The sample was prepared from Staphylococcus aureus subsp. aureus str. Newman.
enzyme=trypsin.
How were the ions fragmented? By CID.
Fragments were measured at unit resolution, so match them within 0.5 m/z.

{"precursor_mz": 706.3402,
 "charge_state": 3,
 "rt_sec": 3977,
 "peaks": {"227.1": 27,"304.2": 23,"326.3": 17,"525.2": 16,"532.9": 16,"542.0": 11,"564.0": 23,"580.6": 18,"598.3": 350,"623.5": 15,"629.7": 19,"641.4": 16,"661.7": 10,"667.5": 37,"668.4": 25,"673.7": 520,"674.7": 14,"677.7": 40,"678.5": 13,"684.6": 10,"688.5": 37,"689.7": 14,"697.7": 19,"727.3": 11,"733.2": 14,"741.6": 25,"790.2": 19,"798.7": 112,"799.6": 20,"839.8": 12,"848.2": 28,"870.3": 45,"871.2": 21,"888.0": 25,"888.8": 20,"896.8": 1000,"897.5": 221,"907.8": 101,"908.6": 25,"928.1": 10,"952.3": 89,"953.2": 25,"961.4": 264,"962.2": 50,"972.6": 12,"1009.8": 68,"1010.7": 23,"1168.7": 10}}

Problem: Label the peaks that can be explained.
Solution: 304.2 [y2], 564.0 [y8 2+], 677.7 [y10 2+], 741.6 [y11 2+], 798.7 [y12 2+], 848.2 [y13 2+], 896.8 [y14 2+], 598.3 [y14 3+], 961.4 [y15 2+], 1009.8 [y16 2+], 673.7 [y16 3+], 907.8 [b15 2+], 952.3 [y15-H2O 2+ or y15-NH3 2+]

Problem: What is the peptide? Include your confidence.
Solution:
  VPEPVNQNIYEMNREER, 99%

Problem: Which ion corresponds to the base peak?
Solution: m/z 896.8, ion y14 2+, the last 14 residues (PVNQNIYEMNREER), charge 2+.

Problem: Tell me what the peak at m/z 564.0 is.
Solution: m/z 564.0 is labelled y8 2+, which refers to the last 8 residues (YEMNREER), charge 2+.

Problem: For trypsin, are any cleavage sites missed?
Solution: 1, C-terminal to R14.